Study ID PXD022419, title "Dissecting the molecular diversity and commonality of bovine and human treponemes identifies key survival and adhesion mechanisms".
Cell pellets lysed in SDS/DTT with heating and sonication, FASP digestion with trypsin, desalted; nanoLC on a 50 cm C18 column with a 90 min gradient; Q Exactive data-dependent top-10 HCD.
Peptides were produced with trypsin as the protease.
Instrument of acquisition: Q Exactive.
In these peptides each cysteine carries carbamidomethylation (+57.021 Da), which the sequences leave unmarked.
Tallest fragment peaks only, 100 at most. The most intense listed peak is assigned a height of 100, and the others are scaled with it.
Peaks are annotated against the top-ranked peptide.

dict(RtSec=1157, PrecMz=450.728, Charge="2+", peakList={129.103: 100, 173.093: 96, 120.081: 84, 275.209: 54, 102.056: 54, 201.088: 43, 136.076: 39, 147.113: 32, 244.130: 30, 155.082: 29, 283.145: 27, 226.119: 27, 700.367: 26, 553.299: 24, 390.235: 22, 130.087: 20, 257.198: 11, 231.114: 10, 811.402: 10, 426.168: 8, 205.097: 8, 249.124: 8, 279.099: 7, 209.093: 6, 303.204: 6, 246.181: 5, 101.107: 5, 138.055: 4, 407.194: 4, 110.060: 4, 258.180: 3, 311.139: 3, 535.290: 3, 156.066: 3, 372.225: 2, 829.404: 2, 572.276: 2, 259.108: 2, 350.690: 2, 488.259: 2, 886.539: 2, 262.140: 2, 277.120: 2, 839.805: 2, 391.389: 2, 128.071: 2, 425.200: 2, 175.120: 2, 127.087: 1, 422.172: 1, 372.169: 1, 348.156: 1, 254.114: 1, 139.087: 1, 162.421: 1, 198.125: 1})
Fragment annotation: 147.113 y1 +K | 275.209 y2 +K | 390.235 y3 +D | 553.299 y4 +Y | 700.367 y5 +F | 350.690 y5++ | 829.404 y6 +E | 201.088 b2 +AE | 348.156 b3 +F | 129.103 y1-H2O | 130.087 y1-NH3 | 257.198 y2-H2O | 258.180 y2-NH3 | 372.225 y3-H2O | 535.290 y4-H2O | 811.402 y6-H2O | 173.093 a2 | 244.130 internal DK | 249.124 internal EF-CO | 259.108 internal EF-H2O | 277.120 internal EF | 279.099 internal YD | 283.145 internal FY-CO | 311.139 internal FY | 407.194 internal YDK | 426.168 internal FYD | 101.107 imm(K) | 102.056 imm(E) | 120.081 imm(F) | 136.076 imm(Y)
Leading candidate: AEFYDKK (firm, 99%)
Calculated monoisotopic mass: 899.4389 Da | Matched intensity: 85% | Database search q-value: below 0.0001 | Order not shown by the fragments: none